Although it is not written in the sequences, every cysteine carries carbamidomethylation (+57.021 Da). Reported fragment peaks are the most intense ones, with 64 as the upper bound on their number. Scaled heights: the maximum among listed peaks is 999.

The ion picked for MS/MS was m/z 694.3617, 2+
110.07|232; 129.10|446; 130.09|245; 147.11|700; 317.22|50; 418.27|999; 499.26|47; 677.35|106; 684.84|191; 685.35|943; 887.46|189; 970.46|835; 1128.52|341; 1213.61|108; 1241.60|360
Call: EQSRPISGDTGLK
P(correct): 90%
Modifications: none
Elemental formula: C57H98N18O22
Monoisotopic mass: 1386.7103 Da
Precursor error: -1.1 ppm
Intensity explained: 87%
Bonds covered: 5 of 12
Protein: phosphomannomutase (cpsG, Q88LZ9)
Neutral mass: 1386.709 Da
Explained peaks: 129.10 = y1-H2O, 130.09 = y1-NH3, 147.11 = y1, 317.22 = y3, 418.27 = y4, 677.35 = y7, 685.35 = prec-H2O^2, 970.46 = b9, 1128.52 = b11, 1241.60 = b12

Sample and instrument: Biological source: Pseudomonas putida KT2440. Sample details: strain: PaW85 (KT2440 isogenic); material: whole cells; genotype: wild type; medium: M9 glucose + casamino acids; time: mid-log phase. Proteins were subjected to digestion with trypsin. Acquisition was done on LTQ Orbitrap XL.